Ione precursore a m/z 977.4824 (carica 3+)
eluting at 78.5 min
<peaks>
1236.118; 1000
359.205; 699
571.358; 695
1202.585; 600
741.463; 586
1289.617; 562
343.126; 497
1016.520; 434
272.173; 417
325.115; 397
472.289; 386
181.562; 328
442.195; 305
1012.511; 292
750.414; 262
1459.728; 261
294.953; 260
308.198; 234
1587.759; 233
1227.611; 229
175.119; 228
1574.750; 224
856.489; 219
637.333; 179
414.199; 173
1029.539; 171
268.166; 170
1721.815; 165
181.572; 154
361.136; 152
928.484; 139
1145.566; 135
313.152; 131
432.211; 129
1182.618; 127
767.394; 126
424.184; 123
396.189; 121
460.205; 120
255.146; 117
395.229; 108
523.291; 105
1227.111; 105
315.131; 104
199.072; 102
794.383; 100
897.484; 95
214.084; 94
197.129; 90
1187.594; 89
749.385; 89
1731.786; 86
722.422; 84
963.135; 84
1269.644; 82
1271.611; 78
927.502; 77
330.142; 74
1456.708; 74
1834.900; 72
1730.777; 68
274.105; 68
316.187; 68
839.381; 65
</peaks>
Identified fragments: 175.119: y(1) +R, 272.173: y(2) +P, 359.205: y(3) +S, 472.289: y(4) +L, 571.358: y(5) +V, 741.463: y(7) +GI, 856.489: y(8) +D, 1016.520: y(9) +C(+57.02), 1145.566: y(10) +E, 1202.585: y(11) +G, 1289.617: y(12) +S, 1459.728: y(13) +K(+42.01), 1574.750: y(14) +D, 1721.815: y(15) +F, 1834.900: y(16) +L, 1187.594: y(21)^2+, 1236.118: y(22)^2+ +P, 274.105: b(3) +ESG, 361.136: b(4) +S, 460.205: b(5) +V, 767.394: b(8) +PPI, 255.146: y(2)-17, 1271.611: y(12)-18, 1227.111: y(22)-18^2+, 1227.611: y(22)-17^2+, 199.072: b(2)-18, 343.126: b(4)-18, 442.195: b(5)-18, 749.385: b(8)-18, 432.211: a(5), 197.129: internal VP, 308.198: internal PPI, 330.142: internal SQN, 395.229: internal PPIS, 523.291: internal PPISQ, 637.333: internal PPISQN
Leading candidate: ESGSVPPISQNLFDK(+42.01)SGEC(+57.02)DGIVLSPR [99%]
Molecular formula: C125H200N34O45S; Theoretical neutral mass: 2929.4128 Da; Precursor mass error: +4.3 ppm; From protein: Nucleoporin NUP157 (NUP157, P40064); Residues whose order the peaks leave open: E1-G3, P7-I8, S9-N11, G21-I22

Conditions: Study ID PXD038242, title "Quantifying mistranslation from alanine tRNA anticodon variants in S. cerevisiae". The sample was taken from Saccharomyces cerevisiae. The proteins were cleaved with trypsin. The mass spectrometer used was Orbitrap Eclipse, with HCD as the fragmentation method.